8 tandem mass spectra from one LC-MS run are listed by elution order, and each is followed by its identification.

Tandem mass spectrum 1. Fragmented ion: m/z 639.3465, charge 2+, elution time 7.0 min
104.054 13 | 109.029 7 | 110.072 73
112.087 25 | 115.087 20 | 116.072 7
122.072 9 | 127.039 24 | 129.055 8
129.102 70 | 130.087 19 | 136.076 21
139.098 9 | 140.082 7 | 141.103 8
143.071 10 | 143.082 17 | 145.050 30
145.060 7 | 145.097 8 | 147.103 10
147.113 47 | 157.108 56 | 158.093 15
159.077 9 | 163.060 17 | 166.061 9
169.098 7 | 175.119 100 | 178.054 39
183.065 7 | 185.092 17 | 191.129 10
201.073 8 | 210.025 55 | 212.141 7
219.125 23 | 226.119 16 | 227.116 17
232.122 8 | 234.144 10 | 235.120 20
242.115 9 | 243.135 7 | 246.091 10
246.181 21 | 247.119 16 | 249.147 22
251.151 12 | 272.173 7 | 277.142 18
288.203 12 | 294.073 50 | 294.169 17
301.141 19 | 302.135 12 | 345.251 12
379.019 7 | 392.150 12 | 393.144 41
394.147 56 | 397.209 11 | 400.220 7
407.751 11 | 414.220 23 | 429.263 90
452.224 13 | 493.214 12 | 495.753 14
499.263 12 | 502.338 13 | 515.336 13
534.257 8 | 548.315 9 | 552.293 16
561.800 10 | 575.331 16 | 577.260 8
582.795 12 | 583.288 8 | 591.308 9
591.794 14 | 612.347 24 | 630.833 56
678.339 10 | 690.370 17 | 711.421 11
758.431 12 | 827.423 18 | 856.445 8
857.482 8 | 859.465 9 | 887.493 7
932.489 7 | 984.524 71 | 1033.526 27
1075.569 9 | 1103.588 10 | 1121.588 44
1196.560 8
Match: RHPEAVHYLR
Probability: 0.99
Matched intensity: 33%
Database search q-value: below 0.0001
Species: Chlamydomonas reinhardtii
What each peak is: y1 175.119; y2 288.203; y6 758.431; y8 984.524; y9 1121.588; b2 294.169; b5 591.308; b6 690.370; b7 827.423; b7^2 414.220; b8^2 495.753; b9 1103.588; b9^2 552.293; y1-H2O 157.108; y1-NH3 158.093; b2-NH3 277.142; parent-NH3^2 630.833; int. PEAV 397.209; H immonium 110.072; R-NH3 immonium 112.087; Y immonium 136.076

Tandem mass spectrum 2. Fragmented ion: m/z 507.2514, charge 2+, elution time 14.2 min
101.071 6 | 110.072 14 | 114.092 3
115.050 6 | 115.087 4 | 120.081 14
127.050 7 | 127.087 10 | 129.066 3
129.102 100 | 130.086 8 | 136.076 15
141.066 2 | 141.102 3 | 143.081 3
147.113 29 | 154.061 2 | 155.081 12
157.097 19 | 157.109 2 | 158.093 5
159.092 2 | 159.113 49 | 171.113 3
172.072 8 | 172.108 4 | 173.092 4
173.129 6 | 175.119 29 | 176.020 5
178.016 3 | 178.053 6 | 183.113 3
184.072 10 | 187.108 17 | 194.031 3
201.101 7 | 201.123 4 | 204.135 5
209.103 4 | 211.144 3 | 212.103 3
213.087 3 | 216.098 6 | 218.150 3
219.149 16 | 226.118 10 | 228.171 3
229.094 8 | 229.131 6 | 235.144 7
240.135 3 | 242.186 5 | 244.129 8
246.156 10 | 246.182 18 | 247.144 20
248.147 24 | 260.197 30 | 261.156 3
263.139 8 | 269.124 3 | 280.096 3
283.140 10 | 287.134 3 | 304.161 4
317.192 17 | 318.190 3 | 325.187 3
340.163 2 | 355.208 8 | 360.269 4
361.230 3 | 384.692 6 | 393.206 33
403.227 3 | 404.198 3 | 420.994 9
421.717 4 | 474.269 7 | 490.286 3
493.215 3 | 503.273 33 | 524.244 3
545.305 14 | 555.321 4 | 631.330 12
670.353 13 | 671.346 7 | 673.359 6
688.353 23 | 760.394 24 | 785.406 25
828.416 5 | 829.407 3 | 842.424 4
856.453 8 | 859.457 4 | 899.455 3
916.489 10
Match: GGGGPGQWAAR
Probability: 0.99
Matched intensity: 27%
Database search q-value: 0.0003
Species: Chlamydomonas reinhardtii
What each peak is: y1 175.119; y2 246.156; y3 317.192; y4 503.273; y5 631.330; y6 688.353; y7 785.406; y7^2 393.206; y8 842.424; y8^2 421.717; y9 899.455; b2 115.050; b3 172.072; b4 229.094; y1-H2O 157.109; y1-NH3 158.093; y2-NH3 229.131; y7-NH3^2 384.692; b3-H2O 154.061; b7-H2O 493.215; int. GGP 212.103; int. GGGP 269.124; int. PGQ 283.140; int. GPGQ 340.163; Q immonium 101.071; W immonium 159.092

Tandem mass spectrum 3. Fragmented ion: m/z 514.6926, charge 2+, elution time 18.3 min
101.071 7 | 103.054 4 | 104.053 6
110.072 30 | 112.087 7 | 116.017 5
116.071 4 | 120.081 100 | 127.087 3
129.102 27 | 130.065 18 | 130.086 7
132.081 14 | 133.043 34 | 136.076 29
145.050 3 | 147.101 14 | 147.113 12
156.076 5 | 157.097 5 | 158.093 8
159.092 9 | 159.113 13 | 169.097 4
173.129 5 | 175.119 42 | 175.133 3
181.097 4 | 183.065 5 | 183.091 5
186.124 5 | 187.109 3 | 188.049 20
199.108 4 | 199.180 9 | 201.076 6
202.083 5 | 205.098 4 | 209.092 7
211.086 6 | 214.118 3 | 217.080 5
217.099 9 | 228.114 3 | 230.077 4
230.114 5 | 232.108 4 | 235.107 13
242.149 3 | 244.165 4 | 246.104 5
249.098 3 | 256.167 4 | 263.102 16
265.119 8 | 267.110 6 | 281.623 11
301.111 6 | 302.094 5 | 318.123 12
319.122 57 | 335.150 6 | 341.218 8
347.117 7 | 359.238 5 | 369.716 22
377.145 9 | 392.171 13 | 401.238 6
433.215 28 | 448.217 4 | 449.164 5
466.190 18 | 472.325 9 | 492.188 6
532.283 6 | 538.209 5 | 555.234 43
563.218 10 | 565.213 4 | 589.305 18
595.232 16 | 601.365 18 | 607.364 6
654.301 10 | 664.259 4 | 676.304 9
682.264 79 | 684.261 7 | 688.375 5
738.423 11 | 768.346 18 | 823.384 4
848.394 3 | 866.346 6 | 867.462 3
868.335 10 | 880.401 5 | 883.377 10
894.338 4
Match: C(cam)WSEMC(cam)R
Probability: 0.99
Matched intensity: 28%
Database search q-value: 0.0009
Species: Chlamydomonas reinhardtii
What each peak is: y1 175.119; y2 335.150; y3 466.190; y4 595.232; y5 682.264; y6 868.335; b2 347.117; y1-NH3 158.093; y2-NH3 318.123; y3-NH3 449.164; y5-H2O 664.259; a1 133.043; a2 319.122; M immonium 104.053; R-NH3 immonium 112.087; W immonium 159.092

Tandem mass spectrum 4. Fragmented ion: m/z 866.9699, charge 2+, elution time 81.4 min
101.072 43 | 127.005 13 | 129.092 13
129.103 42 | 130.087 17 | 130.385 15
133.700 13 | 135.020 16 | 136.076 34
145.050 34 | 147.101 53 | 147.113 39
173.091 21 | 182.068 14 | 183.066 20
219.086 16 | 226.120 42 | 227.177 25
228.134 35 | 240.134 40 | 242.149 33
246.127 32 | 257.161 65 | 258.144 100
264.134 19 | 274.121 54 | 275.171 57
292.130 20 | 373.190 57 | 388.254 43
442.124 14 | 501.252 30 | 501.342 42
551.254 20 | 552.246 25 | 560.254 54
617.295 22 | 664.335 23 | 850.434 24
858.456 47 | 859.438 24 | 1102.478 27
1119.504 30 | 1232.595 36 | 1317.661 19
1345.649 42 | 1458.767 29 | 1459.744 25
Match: QYEIDRENAILLQK
Probability: 0.90
Matched intensity: 60%
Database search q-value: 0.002
Species: Chlamydomonas reinhardtii
What each peak is: y1 147.113; y2 275.171; y3 388.254; y4 501.342; b2 292.130; b9 1119.504; b9^2 560.254; b10 1232.595; b11 1345.649; b12 1458.767; y1-H2O 129.103; y1-NH3 130.087; y2-H2O 257.161; y2-NH3 258.144; b2-H2O 274.121; b9-NH3 1102.478; b9-H2O^2 551.254; b11-H2O^2 664.335; a1 101.072; a2 264.134; parent-NH3^2 858.456; int. IL 227.177; int. LQ 242.149; Y immonium 136.076

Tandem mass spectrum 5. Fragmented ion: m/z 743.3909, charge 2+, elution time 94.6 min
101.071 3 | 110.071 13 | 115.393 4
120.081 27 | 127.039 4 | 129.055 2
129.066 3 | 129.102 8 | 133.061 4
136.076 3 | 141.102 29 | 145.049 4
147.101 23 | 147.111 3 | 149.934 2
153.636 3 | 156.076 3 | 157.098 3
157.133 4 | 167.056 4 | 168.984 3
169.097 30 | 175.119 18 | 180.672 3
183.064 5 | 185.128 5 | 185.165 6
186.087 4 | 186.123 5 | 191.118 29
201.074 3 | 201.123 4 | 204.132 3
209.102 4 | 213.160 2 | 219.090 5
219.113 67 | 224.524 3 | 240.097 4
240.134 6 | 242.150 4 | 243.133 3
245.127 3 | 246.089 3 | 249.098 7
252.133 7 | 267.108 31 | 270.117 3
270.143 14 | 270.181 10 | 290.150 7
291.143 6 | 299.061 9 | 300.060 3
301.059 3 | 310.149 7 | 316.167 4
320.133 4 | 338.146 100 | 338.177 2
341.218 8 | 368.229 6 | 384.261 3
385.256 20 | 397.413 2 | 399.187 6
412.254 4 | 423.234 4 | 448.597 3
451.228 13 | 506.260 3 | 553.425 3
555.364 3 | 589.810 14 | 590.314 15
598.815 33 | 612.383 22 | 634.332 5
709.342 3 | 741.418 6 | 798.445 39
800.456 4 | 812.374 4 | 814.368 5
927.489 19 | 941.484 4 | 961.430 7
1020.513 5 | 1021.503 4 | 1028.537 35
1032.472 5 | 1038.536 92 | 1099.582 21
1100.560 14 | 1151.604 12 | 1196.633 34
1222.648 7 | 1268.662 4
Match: FAAPATEGEGGLPIR
Probability: 0.99
Matched intensity: 42%
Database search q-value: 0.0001
Species: Chlamydomonas reinhardtii
What each peak is: y1 175.119; y3 385.256; y5 555.364; y6 612.383; y7 741.418; y8 798.445; y9 927.489; y10 1028.537; y11 1099.582; y12 1196.633; y12^2 598.815; y13^2 634.332; b2 219.113; b3 290.150; y3-NH3 368.229; y10-NH3^2 506.260; y12-H2O^2 589.810; a2 191.118; int. AAP 240.134; int. PAT-H2O 252.133; int. PAT 270.143; int. PATE 399.187; F immonium 120.081; y12-H2O^2 iso1 590.314

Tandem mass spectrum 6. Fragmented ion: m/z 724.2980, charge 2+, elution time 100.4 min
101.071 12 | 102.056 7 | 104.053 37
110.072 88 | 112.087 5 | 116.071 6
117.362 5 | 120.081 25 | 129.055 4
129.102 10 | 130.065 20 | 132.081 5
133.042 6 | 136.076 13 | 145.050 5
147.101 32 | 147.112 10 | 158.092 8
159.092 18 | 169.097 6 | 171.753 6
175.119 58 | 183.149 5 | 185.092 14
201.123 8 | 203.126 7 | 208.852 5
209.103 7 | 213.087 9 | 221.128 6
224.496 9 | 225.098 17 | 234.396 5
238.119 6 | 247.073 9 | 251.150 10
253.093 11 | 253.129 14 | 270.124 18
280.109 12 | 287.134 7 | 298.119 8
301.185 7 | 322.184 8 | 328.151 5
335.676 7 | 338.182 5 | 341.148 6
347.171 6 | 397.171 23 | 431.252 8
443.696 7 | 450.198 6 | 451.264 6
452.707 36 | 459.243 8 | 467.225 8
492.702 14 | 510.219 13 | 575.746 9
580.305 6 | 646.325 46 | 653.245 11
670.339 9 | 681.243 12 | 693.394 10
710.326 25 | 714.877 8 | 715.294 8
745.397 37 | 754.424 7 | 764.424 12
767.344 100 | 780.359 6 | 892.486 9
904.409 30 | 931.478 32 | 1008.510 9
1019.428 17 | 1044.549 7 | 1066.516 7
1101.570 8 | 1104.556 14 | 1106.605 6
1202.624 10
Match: (pyro)-QWMDHGGWYER
Probability: 0.99
Matched intensity: 49%
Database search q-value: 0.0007
Species: Chlamydomonas reinhardtii
What each peak is: y1 175.119; y3 467.225; y5 710.326; y6 767.344; y7 904.409; y7^2 452.707; y8 1019.428; y8^2 510.219; y9^2 575.746; b2 298.119; b5 681.243; y1-NH3 158.092; y2-NH3 287.134; y3-NH3 450.198; b2-H2O 280.109; a2 270.124; parent-H2O^2 715.294; int. DH-CO 225.098; int. MD 247.073; int. DH 253.093; Q immonium 101.071; E immonium 102.056; M immonium 104.053; H immonium 110.072; R-NH3 immonium 112.087; Y immonium 136.076; W immonium 159.092

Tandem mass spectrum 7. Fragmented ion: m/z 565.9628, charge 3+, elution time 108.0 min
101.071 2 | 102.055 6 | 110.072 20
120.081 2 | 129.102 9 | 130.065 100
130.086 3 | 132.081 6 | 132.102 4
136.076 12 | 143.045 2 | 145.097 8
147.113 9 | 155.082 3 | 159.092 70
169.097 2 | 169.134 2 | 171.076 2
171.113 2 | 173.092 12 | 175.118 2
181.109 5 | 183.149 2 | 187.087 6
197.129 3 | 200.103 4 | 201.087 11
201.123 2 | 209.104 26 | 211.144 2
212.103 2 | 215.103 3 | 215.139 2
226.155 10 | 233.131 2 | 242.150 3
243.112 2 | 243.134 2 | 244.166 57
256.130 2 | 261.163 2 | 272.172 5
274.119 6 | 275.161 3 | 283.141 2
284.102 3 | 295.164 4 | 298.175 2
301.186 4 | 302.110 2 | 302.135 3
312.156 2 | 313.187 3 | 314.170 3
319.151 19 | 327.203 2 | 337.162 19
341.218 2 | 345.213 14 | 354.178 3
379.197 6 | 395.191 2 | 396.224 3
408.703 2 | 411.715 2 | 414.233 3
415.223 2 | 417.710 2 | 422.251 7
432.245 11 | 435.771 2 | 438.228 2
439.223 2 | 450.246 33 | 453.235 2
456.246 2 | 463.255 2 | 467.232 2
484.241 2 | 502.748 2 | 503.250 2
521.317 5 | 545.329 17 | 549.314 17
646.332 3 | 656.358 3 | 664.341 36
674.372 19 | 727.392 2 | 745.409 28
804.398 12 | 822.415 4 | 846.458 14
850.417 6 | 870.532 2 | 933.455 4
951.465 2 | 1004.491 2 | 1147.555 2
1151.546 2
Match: HAQLVDWTAELSTPK
Probability: 0.99
Matched intensity: 70%
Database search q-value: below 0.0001
What each peak is: y1 147.113; y2 244.166; y3 345.213; y4 432.245; y5 545.329; y6 674.372; y7 745.409; y8 846.458; y10 1147.555; b2 209.104; b3 337.162; b4 450.246; b5 549.314; b5^2 275.161; b6 664.341; b7 850.417; b8 951.465; b10 1151.546; y1-H2O 129.102; y1-NH3 130.086; y2-H2O 226.155; y3-H2O 327.203; y4-H2O 414.233; y4-NH3 415.223; y6-H2O 656.358; y7-H2O 727.392; b3-H2O 319.151; b6-H2O 646.332; b8-H2O 933.455; b8-H2O^2 467.232; b9-H2O 1004.491; b9-H2O^2 502.748; a2 181.109; a4 422.251; a5 521.317; int. TA-CO 145.097; int. TA-H2O 155.082; int. TA 173.092; int. AQ 200.103; int. AE 201.087; int. LS 201.123; int. VD 215.103; int. EL-CO 215.139; int. QL 242.150; int. EL 243.134; int. TAE 302.135; int. AQL 313.187; int. AEL 314.170; int. QLV 341.218; int. QLVD 456.246; Q immonium 101.071; E immonium 102.055; H immonium 110.072; W immonium 159.092; b9-H2O^2 iso1 503.250

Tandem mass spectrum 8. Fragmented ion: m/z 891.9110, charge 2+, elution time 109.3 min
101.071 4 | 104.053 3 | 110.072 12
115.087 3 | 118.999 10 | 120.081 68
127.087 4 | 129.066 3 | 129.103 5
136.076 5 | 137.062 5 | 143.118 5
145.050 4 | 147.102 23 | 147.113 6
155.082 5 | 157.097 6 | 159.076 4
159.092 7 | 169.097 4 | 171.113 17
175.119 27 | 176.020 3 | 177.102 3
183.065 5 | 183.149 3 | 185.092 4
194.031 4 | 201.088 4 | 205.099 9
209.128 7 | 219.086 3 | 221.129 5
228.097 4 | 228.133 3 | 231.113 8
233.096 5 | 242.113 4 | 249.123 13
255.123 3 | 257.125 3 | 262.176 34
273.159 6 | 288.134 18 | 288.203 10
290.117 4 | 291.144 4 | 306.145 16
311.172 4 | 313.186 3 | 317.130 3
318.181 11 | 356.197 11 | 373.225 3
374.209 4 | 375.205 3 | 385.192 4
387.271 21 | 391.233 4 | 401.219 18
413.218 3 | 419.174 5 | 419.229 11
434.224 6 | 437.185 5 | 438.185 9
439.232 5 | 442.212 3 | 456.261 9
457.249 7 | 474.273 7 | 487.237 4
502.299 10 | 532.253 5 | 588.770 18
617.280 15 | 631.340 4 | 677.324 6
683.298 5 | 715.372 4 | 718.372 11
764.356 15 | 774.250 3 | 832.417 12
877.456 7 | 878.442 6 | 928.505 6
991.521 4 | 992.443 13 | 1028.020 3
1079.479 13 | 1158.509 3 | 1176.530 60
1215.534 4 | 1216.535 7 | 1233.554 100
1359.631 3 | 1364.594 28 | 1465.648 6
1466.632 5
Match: LGFTMGPSC(cam)NSEDVLR
Probability: 0.99
Matched intensity: 63%
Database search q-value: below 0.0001
Species: Chlamydomonas reinhardtii
What each peak is: y1 175.119; y2 288.203; y3 387.271; y4 502.299; y5 631.340; y6 718.372; y7 832.417; y8 992.443; y9 1079.479; y10 1176.530; y10^2 588.770; y11 1233.554; y11^2 617.280; y12 1364.594; y13 1465.648; b2 171.113; b3 318.181; b4 419.229; y11-H2O 1215.534; y11-NH3 1216.535; b4-H2O 401.219; a2 143.118; a4 391.233; int. GP-CO 127.087; int. GP 155.082; int. PS-CO 157.097; int. GF-CO 177.102; int. PS 185.092; int. GF 205.099; int. FT-CO 221.129; int. FT-H2O 231.113; int. TM 233.096; int. GPS 242.113; int. FT 249.123; int. GFT-H2O 288.134; int. TMG 290.117; int. GFT 306.145; int. GFTM 437.185; M immonium 104.053; F immonium 120.081

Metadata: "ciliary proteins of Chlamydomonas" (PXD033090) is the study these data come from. Organism(s): Chlamydomonas reinhardtii. The sample: strain: 21gr (CC-1690, mt+); genotype: wild type; material: cilia. For digestion, trypsin was used. Measured on Q Exactive HF (HCD).